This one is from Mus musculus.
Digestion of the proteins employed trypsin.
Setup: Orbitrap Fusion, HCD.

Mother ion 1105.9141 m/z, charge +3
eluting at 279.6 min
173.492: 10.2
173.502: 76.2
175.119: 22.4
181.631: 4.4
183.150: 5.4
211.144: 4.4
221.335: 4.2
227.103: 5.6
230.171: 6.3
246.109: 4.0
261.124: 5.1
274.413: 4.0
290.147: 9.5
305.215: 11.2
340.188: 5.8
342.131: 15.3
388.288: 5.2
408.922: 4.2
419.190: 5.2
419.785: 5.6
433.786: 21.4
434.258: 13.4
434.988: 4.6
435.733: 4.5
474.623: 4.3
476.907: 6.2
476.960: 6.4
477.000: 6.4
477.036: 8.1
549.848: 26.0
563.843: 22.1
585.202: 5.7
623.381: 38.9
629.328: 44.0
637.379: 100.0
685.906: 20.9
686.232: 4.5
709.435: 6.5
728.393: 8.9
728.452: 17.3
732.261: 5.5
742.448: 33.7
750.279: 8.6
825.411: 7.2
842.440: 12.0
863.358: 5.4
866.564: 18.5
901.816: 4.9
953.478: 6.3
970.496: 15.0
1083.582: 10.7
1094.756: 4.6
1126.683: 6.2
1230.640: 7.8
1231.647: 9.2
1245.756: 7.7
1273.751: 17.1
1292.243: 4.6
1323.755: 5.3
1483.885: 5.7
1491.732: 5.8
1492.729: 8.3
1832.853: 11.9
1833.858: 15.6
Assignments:
175.119,y1
290.147,y2
419.190,y3
629.328,y5
728.393,y6
842.440,y7
970.496,y8
1083.582,y9
1491.732,y12
1832.853,y15
434.258,b1
866.564,b2
433.786,b2^2
1126.683,b4
563.843,b4^2
1273.751,b5
637.379,b5^2
685.906,b6^2
1483.885,b7
742.448,b7^2
825.411,y7-NH3
953.478,y8-NH3
1245.756,a5
183.150,int. PI-CO
211.144,int. PI
227.103,int. PE
261.124,int. PY
340.188,int. IPE
342.131,int. PED
750.279,int. PEDC[+57.0215]TF
305.215,cleaved tag
1492.729,y12 13C
1833.858,y15 13C
First choice: [+304.2071]-EK[+304.2071]PYFPIPEDC[+57.0215]TFIQNVPLEDR (confidence 0.99)
Mods: a TMTpro tag on the N-terminus, a TMTpro tag on K2 and carbamidomethylation on C11; Elemental formula: C139[13C]14H233N31[15N]4O44S; Calculated monoisotopic mass: 3314.7142 Da; Intensity explained: 62%; Cleavages seen: 15 of 21; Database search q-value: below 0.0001; Stretches of unproven order: P3-Y4, P8-D10, C11-F13, P18-L19